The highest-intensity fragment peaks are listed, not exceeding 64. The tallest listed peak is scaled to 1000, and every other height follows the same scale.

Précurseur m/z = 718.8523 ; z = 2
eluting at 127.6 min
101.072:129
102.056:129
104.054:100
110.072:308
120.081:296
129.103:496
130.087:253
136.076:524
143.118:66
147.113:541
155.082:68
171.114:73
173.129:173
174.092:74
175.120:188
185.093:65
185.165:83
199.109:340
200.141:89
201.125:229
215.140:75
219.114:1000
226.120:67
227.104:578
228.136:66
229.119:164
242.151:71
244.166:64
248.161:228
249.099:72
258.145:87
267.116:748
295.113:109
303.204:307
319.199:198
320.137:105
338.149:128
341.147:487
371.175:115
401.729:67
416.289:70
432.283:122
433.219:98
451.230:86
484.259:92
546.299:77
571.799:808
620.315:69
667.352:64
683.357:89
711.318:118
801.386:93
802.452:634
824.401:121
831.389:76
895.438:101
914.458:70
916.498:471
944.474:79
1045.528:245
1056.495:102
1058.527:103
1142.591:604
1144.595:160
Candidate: YMPQ(deam)NPC(cam)IIATK, firm
PTMs: deamidation on Q4 and carbamidomethylation on C7
Calculated mass: 1435.6840 Da
Bond coverage: 7 of 11
Source protein: Histone-binding protein RBBP4 (RBBP4, Q09028)
Stretches of unproven order: Y1-M2, P3-Q4, P6-I8
Fragment assignments:
101.072:129 n/a
102.056:129 n/a
104.054:100 imm. M
110.072:308 n/a
120.081:296 n/a
129.103:496 y1-H2O
130.087:253 y1-NH3
136.076:524 imm. Y
143.118:66 n/a
147.113:541 y1
155.082:68 n/a
171.114:73 n/a
173.129:173 n/a
174.092:74 n/a
175.120:188 n/a
185.093:65 n/a
185.165:83 n/a
199.109:340 int. PQ(deam)-CO
200.141:89 n/a
201.125:229 n/a
215.140:75 n/a
219.114:1000 n/a
226.120:67 n/a
227.104:578 int. PQ(deam)
228.136:66 n/a
229.119:164 n/a
242.151:71 n/a
244.166:64 n/a
248.161:228 y2
249.099:72 n/a
258.145:87 n/a
267.116:748 a2
295.113:109 b2
303.204:307 n/a
319.199:198 y3
320.137:105 n/a
338.149:128 n/a
341.147:487 int. PQ(deam)N
371.175:115 int. PC(cam)I
401.729:67 y7++
416.289:70 n/a
432.283:122 y4
433.219:98 n/a
451.230:86 n/a
484.259:92 int. PC(cam)II
546.299:77 n/a
571.799:808 y10++
620.315:69 n/a
667.352:64 n/a
683.357:89 n/a
711.318:118 int. PQ(deam)NPC(cam)I
801.386:93 n/a
802.452:634 y7
824.401:121 n/a
831.389:76 n/a
895.438:101 n/a
914.458:70 n/a
916.498:471 y8
944.474:79 n/a
1045.528:245 n/a
1056.495:102 n/a
1058.527:103 n/a
1142.591:604 y10
1144.595:160 n/a

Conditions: The sample derives from Homo sapiens. Sample conditions: material: cell line; strain: A2780. The peptides result from digestion with trypsin. MS2 fragmentation method: HCD.